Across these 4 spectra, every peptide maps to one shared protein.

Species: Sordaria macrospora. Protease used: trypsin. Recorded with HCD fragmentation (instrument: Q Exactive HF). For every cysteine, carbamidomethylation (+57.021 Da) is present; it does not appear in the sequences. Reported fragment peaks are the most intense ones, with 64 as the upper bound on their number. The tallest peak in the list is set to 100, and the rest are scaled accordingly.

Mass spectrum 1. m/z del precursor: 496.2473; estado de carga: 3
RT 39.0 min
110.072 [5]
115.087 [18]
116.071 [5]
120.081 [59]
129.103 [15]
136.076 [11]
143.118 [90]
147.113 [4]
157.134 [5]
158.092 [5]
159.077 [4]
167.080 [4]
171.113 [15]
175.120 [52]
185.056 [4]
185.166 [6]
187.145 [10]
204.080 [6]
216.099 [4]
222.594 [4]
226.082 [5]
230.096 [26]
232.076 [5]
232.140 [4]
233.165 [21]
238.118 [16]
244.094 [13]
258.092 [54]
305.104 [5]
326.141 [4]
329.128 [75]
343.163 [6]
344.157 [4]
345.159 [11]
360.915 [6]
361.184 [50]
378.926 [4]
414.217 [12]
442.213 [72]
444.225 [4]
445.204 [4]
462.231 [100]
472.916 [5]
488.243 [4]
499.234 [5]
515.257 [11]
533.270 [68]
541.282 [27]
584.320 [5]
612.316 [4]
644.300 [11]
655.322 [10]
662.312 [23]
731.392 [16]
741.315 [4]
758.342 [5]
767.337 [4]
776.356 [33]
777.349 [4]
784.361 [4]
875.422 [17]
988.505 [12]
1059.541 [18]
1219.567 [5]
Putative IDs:
#1 GLPCALVNEATGER: 90%
Interpreted peaks: 462.231 -> y4+, 143.118 -> a2+, 329.128 -> internal PCA, 442.213 -> internal LPCA, 533.270 -> y5+, 258.092 -> internal PC, 175.120 -> y1+, 361.184 -> y3+, 776.356 -> y7+, 541.282 -> internal PCALV, 230.096 -> internal PC-CO, 662.312 -> y6+, 1059.541 -> y10+, 875.422 -> y8+, 171.113 -> b2+, 244.094 -> internal NE, 988.505 -> y9+, 515.257 -> y5-H2O+, 644.300 -> y6-H2O+, 345.159 -> internal CAL, 655.322 -> internal PCALVN, 204.080 -> internal CA-CO, 343.163 -> internal VNE, 758.342 -> y7-H2O+, 158.092 -> y1-NH3+, 232.076 -> internal CA, 499.234 -> b5+, 226.082 -> internal NE-H2O, 584.320 -> a6+, 1219.567 -> y11+, 444.225 -> y4-H2O+, 612.316 -> b6+, 216.099 -> internal NE-CO, 159.077 -> internal TG, 344.157 -> y3-NH3+, 445.204 -> y4-NH3+

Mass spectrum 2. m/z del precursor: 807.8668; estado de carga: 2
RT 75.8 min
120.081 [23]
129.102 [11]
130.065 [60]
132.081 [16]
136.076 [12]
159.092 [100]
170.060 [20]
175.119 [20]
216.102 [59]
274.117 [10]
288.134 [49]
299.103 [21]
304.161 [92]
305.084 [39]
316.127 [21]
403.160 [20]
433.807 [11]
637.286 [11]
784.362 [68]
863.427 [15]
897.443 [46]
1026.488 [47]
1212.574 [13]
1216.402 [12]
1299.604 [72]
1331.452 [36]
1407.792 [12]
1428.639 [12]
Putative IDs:
#1 WESWEIFFADER: 99%
Interpreted peaks: 159.092 -> imm(W), 304.161 -> y2+, 1299.604 -> y10+, 784.362 -> y6+, 288.134 -> a2+, 1026.488 -> y8+, 897.443 -> y7+, 120.081 -> imm(F), 316.127 -> b2+, 403.160 -> b3+, 175.119 -> y1+, 1212.574 -> y9+, 1428.639 -> y11+, 637.286 -> y5+, 274.117 -> internal SW

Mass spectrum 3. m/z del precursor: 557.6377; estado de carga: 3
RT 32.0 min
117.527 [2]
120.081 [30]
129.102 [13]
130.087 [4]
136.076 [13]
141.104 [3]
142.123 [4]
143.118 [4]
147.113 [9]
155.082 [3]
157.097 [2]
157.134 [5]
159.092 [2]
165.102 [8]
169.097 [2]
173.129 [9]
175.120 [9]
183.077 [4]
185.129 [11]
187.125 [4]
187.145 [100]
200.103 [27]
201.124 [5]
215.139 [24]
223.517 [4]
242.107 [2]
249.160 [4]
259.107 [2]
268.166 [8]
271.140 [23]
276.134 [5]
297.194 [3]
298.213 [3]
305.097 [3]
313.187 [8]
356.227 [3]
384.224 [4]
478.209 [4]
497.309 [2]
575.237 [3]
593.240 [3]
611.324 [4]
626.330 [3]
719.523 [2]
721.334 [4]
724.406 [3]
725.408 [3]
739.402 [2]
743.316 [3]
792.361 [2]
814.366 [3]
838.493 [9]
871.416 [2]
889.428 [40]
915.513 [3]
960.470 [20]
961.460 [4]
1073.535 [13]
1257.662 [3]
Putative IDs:
#1 TLAQALLAPAKDESDK: 99%
Interpreted peaks: 187.145 -> a2+, 889.428 -> y8+, 200.103 -> internal AQ, 215.139 -> b2+, 271.140 -> internal AQA, 960.470 -> y9+, 1073.535 -> y10+, 129.102 -> y1-H2O+, 185.129 -> internal LA, 147.113 -> y1+, 268.166 -> b3-H2O+, 313.187 -> internal LAQ, 157.134 -> internal LA-CO, 130.087 -> y1-NH3+, 721.334 -> y6+, 384.224 -> internal LAQA, 478.209 -> y4+, 298.213 -> internal ALL, 1257.662 -> y12+, 593.240 -> y5+, 141.104 -> internal AP-CO, 297.194 -> internal PAK, 575.237 -> y5-H2O+, 792.361 -> y7+, 169.097 -> internal AP, 871.416 -> y8-H2O+

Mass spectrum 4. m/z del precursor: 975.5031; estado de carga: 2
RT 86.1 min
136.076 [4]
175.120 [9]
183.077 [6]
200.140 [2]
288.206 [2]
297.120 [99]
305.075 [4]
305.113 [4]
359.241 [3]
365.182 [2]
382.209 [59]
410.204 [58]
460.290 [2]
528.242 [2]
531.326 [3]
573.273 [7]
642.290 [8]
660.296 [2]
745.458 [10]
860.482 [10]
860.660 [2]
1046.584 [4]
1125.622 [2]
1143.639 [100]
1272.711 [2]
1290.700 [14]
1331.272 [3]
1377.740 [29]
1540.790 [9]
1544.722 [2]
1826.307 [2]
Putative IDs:
#1 [-17.0265]-QANLYSFPSVDTLATALR: 99%
Interpreted peaks: 1143.639 -> y11+, 297.120 -> b3+, 382.209 -> a4+, 410.204 -> b4+, 1377.740 -> y13+, 1290.700 -> y12+, 745.458 -> y7+, 860.482 -> y8+, 1540.790 -> y14+, 175.120 -> y1+, 642.290 -> b6-H2O+, 573.273 -> b5+, 183.077 -> b2+, 136.076 -> imm(Y), 1046.584 -> y10+, 531.326 -> y5+, 359.241 -> y3+, 660.296 -> b6+, 1125.622 -> y11-H2O+, 460.290 -> y4+, 1272.711 -> y12-H2O+, 288.206 -> y2+

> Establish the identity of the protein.
6-phosphogluconolactonase (SMACR_00174, A0A8S8ZIU3).

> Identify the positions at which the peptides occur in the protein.
QANLYSFPSVDTLATALR (4-21), TLAQALLAPAKDESDK (50-65), WESWEIFFADER (68-79), GLPCALVNEATGER (226-239).

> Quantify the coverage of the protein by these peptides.
23% (60 of 261 residues).